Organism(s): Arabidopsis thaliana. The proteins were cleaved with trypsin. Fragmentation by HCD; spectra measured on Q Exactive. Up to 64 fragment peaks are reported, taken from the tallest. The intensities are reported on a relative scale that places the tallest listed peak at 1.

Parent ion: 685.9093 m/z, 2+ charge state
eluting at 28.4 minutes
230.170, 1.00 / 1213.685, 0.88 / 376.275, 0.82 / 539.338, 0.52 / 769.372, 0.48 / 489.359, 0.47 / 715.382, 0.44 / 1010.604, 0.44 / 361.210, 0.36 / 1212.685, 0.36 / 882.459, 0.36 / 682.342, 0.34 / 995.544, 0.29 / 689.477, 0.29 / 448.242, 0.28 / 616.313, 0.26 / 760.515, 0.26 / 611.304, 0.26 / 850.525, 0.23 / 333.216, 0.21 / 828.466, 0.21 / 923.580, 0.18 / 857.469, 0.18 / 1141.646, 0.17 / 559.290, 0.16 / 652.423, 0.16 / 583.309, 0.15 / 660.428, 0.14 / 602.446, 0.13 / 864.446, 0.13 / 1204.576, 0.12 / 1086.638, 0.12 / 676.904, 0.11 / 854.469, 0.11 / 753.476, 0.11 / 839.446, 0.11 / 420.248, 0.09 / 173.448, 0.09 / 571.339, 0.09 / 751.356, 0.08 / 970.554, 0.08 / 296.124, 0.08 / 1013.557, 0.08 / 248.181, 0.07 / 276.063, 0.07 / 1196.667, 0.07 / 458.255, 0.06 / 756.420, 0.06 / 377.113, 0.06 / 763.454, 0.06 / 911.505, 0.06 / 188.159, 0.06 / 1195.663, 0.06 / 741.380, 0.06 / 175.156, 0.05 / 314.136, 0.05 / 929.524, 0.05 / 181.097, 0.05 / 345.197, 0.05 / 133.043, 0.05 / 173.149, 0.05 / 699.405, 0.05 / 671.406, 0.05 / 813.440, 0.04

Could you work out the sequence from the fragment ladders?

Precursor: m/z 685.9093; charge: 2+; neutral mass: 1369.804 Da.

Reading the y ions from the C-terminus, with water plus a proton (19.018) as the start:
y1 376.275: +357.257 = K(+229.16)
y2 489.359: +113.084 = L/I
y3 602.446: +113.087 = L/I
y4 689.477: +87.031 = S
y5 760.515: +71.038 = A
y6 923.580: +163.065 = Y
y7 1010.604: +87.024 = S
Last y ion to MH+: 360.21 = M with the terminal +229.16

b ladder, read from the N-terminal end, beginning with a proton (1.007):
b1 361.210: +360.203 = M with the terminal +229.16
b2 448.242: +87.032 = S
b3 611.304: +163.062 = Y
b4 682.342: +71.038 = A
b5 769.372: +87.030 = S
b6 882.459: +113.087 = L/I
b7 995.544: +113.085 = L/I
The gap from the last b ion to the whole peptide (MH+, less water) is 357.26, which corresponds to K(+229.16)

The peptide that matches is [+229.1629]-MSYASILK[+229.1629], with a calculated mass of 1369.805 Da. These steps cannot tell L from I.

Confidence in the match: confident
Ion assignments: 230.170 is cleaved tag; 333.216 is a1; 361.210 is b1; 376.275 is y1; 420.248 is a2; 448.242 is b2; 489.359 is y2; 583.309 is a3; 602.446 is y3; 611.304 is b3; 676.904 is precursor-H2O++; 682.342 is b4; 689.477 is y4; 741.380 is a5; 751.356 is b5-H2O; 760.515 is y5; 769.372 is b5; 854.469 is a6; 864.446 is b6-H2O; 882.459 is b6; 923.580 is y6; 995.544 is b7; 1010.604 is y7